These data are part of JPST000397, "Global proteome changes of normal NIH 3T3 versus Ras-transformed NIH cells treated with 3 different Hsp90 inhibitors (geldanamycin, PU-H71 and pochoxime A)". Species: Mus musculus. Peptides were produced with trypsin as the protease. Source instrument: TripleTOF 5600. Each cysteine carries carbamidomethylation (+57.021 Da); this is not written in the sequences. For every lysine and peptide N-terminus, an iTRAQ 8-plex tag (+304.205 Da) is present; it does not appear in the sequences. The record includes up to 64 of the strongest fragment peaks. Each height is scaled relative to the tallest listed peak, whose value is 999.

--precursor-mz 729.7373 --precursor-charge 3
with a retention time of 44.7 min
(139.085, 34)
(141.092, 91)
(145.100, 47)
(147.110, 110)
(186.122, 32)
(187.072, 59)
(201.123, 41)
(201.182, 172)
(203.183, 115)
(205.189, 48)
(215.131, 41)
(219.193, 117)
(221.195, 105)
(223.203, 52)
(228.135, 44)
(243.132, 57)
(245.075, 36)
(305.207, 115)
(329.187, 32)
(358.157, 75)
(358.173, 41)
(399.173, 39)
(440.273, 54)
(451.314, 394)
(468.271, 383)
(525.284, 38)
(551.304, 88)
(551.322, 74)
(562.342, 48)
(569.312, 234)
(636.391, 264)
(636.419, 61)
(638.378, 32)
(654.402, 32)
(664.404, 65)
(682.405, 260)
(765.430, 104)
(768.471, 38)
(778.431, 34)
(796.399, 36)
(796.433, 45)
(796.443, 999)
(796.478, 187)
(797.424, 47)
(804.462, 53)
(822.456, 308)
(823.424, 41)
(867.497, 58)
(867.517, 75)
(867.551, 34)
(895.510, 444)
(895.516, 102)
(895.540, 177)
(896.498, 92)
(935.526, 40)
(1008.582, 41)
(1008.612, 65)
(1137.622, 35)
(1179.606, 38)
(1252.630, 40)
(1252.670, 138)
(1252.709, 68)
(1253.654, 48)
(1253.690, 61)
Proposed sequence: YTLNVLEDLGEGQK (confidence 0.99)
PTMs: only the fixed ones
Elemental formula: C83[13C]14H159N23[15N]2O31
Calculated mass: 2186.2044 Da
Mass error: -6.6 ppm
Bonds covered: 12 of 13
Protein's organism: Mus musculus
Observed mass: 2186.190 Da
Marked peaks: 796.443: b4; 451.314: y1; 468.271: b1; 822.456: y5; 636.391: y3; 682.405: b3; 569.312: b2; 1252.670: b8; 765.430: y4; 895.516: b5; 551.304: b2-H2O; 358.157: int LED; 867.517: a5; 187.072: int GE; 243.132: int LE; 440.273: a1; 562.342: y2-NH3; 1008.582: b6; 935.526: y6; 1179.606: y8; 245.075: int ED; 1137.622: b7; 778.431: b4-H2O; 654.402: a3